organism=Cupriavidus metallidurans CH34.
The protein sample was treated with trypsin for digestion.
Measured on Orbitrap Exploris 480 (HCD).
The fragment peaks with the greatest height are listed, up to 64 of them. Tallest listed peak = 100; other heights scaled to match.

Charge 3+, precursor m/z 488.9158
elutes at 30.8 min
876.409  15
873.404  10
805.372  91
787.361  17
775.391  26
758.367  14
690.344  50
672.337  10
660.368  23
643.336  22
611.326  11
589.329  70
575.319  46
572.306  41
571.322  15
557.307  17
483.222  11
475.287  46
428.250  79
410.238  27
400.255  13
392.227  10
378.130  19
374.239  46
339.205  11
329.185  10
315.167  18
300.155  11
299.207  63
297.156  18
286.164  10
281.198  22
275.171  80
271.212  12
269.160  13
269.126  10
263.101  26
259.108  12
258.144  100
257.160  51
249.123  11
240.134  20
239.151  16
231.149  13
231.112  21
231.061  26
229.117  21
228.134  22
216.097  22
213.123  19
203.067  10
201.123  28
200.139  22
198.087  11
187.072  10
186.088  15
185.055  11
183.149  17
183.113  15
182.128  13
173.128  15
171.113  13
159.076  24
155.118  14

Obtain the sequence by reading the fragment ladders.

The precursor's neutral mass is 1463.726 Da, given m/z 488.9158 and charge 3+.

Reading from the C-terminal end, the y series starts at water plus a proton (19.018):
y2 275.171: +256.153 = perhaps K + Q (order unknown)
y3 374.239: +99.068 = V
y4 475.287: +101.048 = T
y5 589.329: +114.042 = N
y6 660.368: +71.039 = A
y7 775.391: +115.023 = D
Remainder from the last y ion to MH+: 689.34 = an unread stretch

b ladder as read from the N-terminus, with a proton (1.007) as the base:
b2 200.139: +199.132 = perhaps A + K (order unknown)
b3 299.207: +99.068 = V
b4 428.250: +129.043 = E
b5 575.319: +147.069 = F
b6 690.344: +115.025 = D
b7 805.372: +115.028 = D
b8 876.409: +71.037 = A

These singly charged ions give only part of the sequence: [199.132]VEFDDANTV[256.153].

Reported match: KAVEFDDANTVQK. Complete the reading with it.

KA weighs 199.132, for the gap of 199.132.
QK weighs 256.154, for the gap of 256.153.
Whole peptide: calculated 1463.726 Da, measured 1463.726.

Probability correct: 0.99
What each peak is:
| m/z | ion |
|---|---|
| 159.08 | DA-CO internal |
| 171.11 | AV internal |
| 173.13 | TV-CO internal |
| 182.13 | b2-H2O |
| 183.11 | b2-NH3 |
| 186.09 | AN internal |
| 187.07 | DA internal |
| 198.09 | NT-H2O internal |
| 200.14 | b2 |
| 201.12 | TV internal |
| 203.07 | DD-CO internal |
| 216.10 | NT internal |
| 228.13 | VQ internal |
| 229.12 | VE internal |
| 231.06 | DD internal |
| 257.16 | y2-H2O |
| 258.14 | y2-NH3 |
| 263.10 | FD internal |
| 271.21 | a3 |
| 275.17 | y2 |
| 281.20 | b3-H2O |
| 286.16 | y5-H2O++ |
| 297.16 | NTV-H2O internal |
| 299.21 | b3 |
| 300.16 | AVE internal |
| 315.17 | NTV internal |
| 374.24 | y3 |
| 378.13 | FDD internal |
| 400.26 | a4 |
| 410.24 | b4-H2O |
| 428.25 | b4 |
| 475.29 | y4 |
| 557.31 | b5-H2O |
| 571.32 | y5-H2O |
| 572.31 | y5-NH3 |
| 575.32 | b5 |
| 589.33 | y5 |
| 643.34 | y6-NH3 |
| 660.37 | y6 |
| 672.34 | b6-H2O |
| 690.34 | b6 |
| 758.37 | y7-NH3 |
| 775.39 | y7 |
| 787.36 | b7-H2O |
| 805.37 | b7 |
| 876.41 | b8 |